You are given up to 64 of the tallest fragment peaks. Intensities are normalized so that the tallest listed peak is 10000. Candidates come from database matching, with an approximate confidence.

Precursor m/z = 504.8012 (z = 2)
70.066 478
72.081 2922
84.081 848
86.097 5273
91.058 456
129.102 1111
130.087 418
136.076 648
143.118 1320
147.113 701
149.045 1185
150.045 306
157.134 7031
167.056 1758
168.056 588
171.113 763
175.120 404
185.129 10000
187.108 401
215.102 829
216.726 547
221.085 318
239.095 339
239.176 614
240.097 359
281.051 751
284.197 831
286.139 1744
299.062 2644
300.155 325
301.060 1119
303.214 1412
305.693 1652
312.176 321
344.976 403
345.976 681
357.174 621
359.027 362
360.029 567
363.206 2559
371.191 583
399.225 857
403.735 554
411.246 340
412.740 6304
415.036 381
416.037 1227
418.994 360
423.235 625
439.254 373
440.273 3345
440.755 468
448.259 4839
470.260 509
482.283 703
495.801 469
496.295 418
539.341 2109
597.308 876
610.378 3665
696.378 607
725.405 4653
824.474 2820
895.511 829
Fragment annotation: 147.11 y1, 303.21 y2, 440.27 y3, 539.34 y4, 610.38 y5, 305.69 y5++, 725.41 y6, 363.21 y6++, 824.47 y7, 412.74 y7++, 895.51 y8, 448.26 y8++, 185.13 b2, 284.20 b3, 399.23 b4, 470.26 b5, 129.10 y1-H2O, 130.09 y1-NH3, 403.74 y7-H2O++, 439.25 y8-H2O++, 423.24 b8-NH3++, 157.13 a2, 495.80 precursor-H2O++, 143.12 int(AV-CO), 171.11 int(AV), 187.11 int(VD-CO), 215.10 int(VD), 286.14 int(AVD), 357.17 int(AVDA), 72.08 immonium V, 84.08 immonium K-NH3, 86.10 immonium L/I
Best hit: LAVDAVHRK
Estimated confidence: 0.99
Elemental formula: C44H77N15O12 | Share of listed intensity explained: 77% | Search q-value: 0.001 | Source protein: Ataxin-2-like protein (Atxn2l, Q7TQH0) | Measured neutral mass: 1007.588 Da | Peptide ends: one end was not made by the enzyme | Residues whose order the peaks leave open: none

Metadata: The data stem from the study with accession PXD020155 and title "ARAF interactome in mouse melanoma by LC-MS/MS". Species sampled: Mus musculus. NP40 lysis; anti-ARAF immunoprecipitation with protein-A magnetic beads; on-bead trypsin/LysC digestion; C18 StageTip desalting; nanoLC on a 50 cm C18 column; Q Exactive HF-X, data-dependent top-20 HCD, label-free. Sample details: strain: NRAS-mutated mouse melanoma cells; material: cultured melanoma cells; medium: HAM F-12 with 10% fetal bovine serum; extract: anti-ARAF immunoprecipitation, on-bead tryptic digest. Enzyme used for proteolysis: trypsin. The instrument in this experiment was Q Exactive HF-X; ions were fragmented by HCD.